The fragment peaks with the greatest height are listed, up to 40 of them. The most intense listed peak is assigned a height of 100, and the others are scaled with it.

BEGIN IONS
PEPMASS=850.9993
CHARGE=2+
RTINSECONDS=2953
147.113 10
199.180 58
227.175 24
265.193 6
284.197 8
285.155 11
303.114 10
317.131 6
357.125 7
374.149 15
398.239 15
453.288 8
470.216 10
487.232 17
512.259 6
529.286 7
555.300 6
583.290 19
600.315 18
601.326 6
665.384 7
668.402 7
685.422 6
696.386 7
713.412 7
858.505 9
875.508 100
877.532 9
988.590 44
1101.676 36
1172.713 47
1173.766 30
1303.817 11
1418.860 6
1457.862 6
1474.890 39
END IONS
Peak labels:
ion	m/z
y(1)	147.11
a(2)	199.18
b(2)	227.18
b(3)	284.20
IGN internal	285.16
GNM internal	303.11
GNMA internal	374.15
b(4)	398.24
b(5)-NH3	512.26
b(5)	529.29
b(6)-NH3	583.29
b(6)	600.32
y(7)	875.51
y(8)	988.59
y(9)	1101.68
y(10)	1172.71
Call: LIGNMALLPIRSQFK - 99%
Mods: none
Molecular formula: C78H133N21O19S
Calculated mass: 1699.9807 Da
Error: +1.9 ppm
Intensity explained: 67%
Protein match: Actin-related protein 2/3 complex subunit 3 (ARPC3, O15145)
Organism: Homo sapiens
Precursor neutral mass: 1699.984 Da

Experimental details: Origin (species): Homo sapiens. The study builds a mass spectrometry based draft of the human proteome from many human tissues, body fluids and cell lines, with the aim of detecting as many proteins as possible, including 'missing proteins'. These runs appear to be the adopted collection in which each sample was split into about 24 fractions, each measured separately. Proteins were cut into peptides with trypsin. Fragmentation method: HCD.